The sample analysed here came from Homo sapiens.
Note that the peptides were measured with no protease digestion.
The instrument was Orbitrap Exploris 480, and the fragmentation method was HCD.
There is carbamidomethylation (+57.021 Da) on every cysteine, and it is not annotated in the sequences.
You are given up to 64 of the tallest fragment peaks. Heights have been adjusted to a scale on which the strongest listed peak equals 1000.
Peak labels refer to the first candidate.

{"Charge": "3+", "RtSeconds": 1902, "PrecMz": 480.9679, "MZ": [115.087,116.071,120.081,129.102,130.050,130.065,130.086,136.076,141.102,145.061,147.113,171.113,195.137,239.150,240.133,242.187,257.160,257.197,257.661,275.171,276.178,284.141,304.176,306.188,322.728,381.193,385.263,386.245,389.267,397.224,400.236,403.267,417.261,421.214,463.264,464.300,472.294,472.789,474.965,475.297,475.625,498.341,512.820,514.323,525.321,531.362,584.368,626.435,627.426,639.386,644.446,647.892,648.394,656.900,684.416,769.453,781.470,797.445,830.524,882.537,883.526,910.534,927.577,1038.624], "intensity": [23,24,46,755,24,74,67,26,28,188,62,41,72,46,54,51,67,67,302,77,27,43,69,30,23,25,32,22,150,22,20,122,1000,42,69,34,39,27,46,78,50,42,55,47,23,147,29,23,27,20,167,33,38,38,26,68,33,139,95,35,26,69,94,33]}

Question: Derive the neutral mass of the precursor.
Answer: 1439.882 Da, where the mass equals 3 times (m/z − 1.00728).

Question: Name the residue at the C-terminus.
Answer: Lysine (K).

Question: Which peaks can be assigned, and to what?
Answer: 147.11 [y1], 275.17 [y2], 403.27 [y3], 531.36 [y4], 644.45 [y5], 322.73 [y5^2+], 830.52 [y6], 927.58 [y7], 464.30 [y7^2+], 512.82 [y8^2+], 304.18 [b2], 417.26 [b3], 257.66 [b4^2+], 306.19 [b5^2+], 797.45 [b6], 910.53 [b7], 1038.62 [b8], 647.89 [b10^2+], 129.10 [y1-H2O], 130.09 [y1-NH3], 257.16 [y2-H2O], 386.25 [y3-NH3], 627.43 [y5-NH3], 400.24 [b3-NH3], 639.39 [b10-NH3^2+], 276.18 [a2], 389.27 [a3], 769.45 [a6], 882.54 [a7], 474.97 [prec-H2O^3+], 475.30 [prec-NH3^3+], 242.19 [LK internal], 257.20 [KK internal], 284.14 [PW internal], 381.19 [PPW internal], 397.22 [PWL internal], 498.34 [LKKQ internal], 525.32 [PWLK internal], 781.47 [PWLKKQ internal], 120.08 [imm. F], 648.39 [b10^2+ isotope]

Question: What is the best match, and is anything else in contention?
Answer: RFIPPWLKKQK
Confidence: near certain
Not ruled out: nothing close

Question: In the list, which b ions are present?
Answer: b2, b3, b4, b5, b6, b7, b8 and b10.

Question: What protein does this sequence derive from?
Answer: Band 4.1-like protein 2 (EPB41L2, O43491), residues 76 to 86.

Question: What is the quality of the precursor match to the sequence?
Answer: Compared with the calculated m/z (480.9661), the error amounts to +3.7 ppm.